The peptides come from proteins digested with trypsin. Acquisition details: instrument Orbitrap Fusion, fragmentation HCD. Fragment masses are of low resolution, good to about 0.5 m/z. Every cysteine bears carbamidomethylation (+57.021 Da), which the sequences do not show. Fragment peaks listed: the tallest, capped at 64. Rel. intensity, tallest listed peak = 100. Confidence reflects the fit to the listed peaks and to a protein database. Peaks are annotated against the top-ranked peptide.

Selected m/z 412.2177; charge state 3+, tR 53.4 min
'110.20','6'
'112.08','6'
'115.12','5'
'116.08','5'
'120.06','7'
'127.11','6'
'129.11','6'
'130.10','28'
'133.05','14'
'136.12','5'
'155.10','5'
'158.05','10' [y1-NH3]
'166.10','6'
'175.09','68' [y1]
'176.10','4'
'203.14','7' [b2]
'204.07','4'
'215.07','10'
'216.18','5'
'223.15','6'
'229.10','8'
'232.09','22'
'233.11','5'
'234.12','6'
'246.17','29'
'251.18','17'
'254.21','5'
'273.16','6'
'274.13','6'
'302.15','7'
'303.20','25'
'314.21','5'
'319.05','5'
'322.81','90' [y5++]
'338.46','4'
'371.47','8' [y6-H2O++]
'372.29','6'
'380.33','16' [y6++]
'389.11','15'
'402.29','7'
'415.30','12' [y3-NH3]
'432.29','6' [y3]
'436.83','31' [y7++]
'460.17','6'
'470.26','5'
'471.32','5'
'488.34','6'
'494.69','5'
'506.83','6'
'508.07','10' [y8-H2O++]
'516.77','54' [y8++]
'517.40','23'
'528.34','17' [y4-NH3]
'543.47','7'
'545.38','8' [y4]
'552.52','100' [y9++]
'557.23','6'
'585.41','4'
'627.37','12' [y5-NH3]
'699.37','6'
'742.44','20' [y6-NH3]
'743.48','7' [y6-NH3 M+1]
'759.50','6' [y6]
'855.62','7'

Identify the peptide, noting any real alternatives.
MACLDVLTRR, 99%